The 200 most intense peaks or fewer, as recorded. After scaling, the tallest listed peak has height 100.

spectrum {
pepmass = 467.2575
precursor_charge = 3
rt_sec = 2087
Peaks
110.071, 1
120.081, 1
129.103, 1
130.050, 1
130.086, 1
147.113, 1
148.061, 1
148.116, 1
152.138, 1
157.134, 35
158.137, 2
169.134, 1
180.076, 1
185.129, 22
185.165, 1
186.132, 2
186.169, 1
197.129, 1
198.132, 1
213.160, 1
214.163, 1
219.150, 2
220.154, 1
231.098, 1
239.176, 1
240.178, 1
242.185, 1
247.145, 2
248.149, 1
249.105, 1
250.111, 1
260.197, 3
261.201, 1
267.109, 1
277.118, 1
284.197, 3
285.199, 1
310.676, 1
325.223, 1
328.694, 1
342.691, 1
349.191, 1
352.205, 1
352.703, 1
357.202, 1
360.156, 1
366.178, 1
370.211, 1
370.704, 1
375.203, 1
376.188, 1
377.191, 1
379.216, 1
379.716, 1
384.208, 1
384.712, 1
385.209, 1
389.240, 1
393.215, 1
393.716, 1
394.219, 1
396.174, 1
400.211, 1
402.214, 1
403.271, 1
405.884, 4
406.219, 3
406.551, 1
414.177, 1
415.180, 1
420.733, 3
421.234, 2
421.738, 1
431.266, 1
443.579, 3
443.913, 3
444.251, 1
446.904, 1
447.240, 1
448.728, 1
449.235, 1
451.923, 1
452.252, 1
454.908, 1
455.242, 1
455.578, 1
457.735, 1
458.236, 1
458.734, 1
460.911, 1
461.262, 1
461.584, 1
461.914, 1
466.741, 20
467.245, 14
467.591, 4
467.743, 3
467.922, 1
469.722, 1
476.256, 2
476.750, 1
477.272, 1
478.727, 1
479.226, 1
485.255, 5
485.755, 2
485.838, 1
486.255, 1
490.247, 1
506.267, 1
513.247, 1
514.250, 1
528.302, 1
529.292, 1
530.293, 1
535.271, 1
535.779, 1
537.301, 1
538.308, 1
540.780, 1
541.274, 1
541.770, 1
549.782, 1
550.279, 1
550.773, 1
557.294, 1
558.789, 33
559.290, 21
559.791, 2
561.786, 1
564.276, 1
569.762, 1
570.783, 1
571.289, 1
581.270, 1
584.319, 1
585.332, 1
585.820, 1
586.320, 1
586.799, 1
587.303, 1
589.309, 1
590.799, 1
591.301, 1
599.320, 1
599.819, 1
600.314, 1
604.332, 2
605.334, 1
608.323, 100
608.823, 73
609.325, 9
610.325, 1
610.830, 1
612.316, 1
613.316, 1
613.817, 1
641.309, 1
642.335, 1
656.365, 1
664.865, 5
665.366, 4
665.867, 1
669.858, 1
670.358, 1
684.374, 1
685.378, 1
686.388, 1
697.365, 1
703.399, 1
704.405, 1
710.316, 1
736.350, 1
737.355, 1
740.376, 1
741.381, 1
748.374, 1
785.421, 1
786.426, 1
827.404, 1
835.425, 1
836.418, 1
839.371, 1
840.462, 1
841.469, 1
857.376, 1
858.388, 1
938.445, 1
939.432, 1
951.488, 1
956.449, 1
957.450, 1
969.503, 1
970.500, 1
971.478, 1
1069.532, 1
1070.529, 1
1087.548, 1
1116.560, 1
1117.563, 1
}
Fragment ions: [(147.113, "y1 +K"), (260.197, "y2 +L"), (389.240, "y3 +E"), (604.332, "y5 +QS"), (703.399, "y6 +V"), (352.205, "y6++"), (840.462, "y7 +H"), (420.733, "y7++"), (969.503, "y8 +E"), (485.255, "y8++"), (558.789, "y9++ +F"), (608.323, "y10++ +V"), (405.884, "y10+++"), (664.865, "y11++ +L"), (443.579, "y11+++"), (185.129, "b2 +AL"), (284.197, "b3 +V"), (431.266, "b4 +F"), (697.365, "b6 +EH"), (349.191, "b6++"), (506.267, "b9++ +VQS"), (570.783, "b10++ +E"), (129.103, "y1-H2O"), (130.086, "y1-NH3"), (242.185, "y2-H2O"), (586.320, "y5-H2O"), (587.303, "y5-NH3"), (951.488, "y8-H2O"), (549.782, "y9-H2O++"), (599.320, "y10-H2O++"), (561.786, "b10-H2O++"), (157.134, "a2"), (403.271, "a4"), (461.584, "precursor-NH3+++"), (185.165, "internal-LV-CO"), (213.160, "internal-LV"), (219.150, "internal-VF-CO"), (247.145, "internal-VF"), (267.109, "internal-EH"), (277.118, "internal-FE"), (366.178, "internal-EHV"), (376.188, "internal-VFE"), (414.177, "internal-FEH"), (513.247, "internal-VFEH"), (110.071, "imm(H)"), (120.081, "imm(F)"), (148.116, "y1 iso1"), (158.137, "a2 iso1"), (186.132, "b2 iso1"), (186.169, "internal-LV-CO iso1"), (214.163, "internal-LV iso1"), (220.154, "internal-VF-CO iso1"), (248.149, "internal-VF iso1"), (261.201, "y2 iso1"), (285.199, "b3 iso1"), (352.703, "y6++ iso1"), (377.191, "internal-VFE iso1"), (406.219, "y10+++ iso1"), (406.551, "y10+++ iso2"), (415.180, "internal-FEH iso1"), (421.234, "y7++ iso1"), (421.738, "y7++ iso2"), (443.913, "y11+++ iso1"), (444.251, "y11+++ iso2"), (485.755, "y8++ iso1"), (486.255, "y8++ iso2"), (514.250, "internal-VFEH iso1"), (550.279, "y9-H2O++ iso1"), (559.290, "y9++ iso1"), (559.791, "y9++ iso2"), (571.289, "b10++ iso1"), (599.819, "y10-H2O++ iso1"), (605.334, "y5 iso1"), (608.823, "y10++ iso1"), (609.325, "y10++ iso2"), (665.366, "y11++ iso1"), (665.867, "y11++ iso2"), (704.405, "y6 iso1"), (841.469, "y7 iso1"), (970.500, "y8 iso1")]
Likeliest peptide: ALVFEHVQSELK
Reliability: secure
Modified residues: none
Calculated mass: 1398.7507 Da
Measured neutral mass: 1398.751 Da
Order taken from the database: Q8-S9

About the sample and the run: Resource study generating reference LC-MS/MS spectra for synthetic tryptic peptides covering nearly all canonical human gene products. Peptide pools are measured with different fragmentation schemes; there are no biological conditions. Sample conditions: run type: standard. Fragmented using HCD. No biological sample was used; the peptides were synthesised.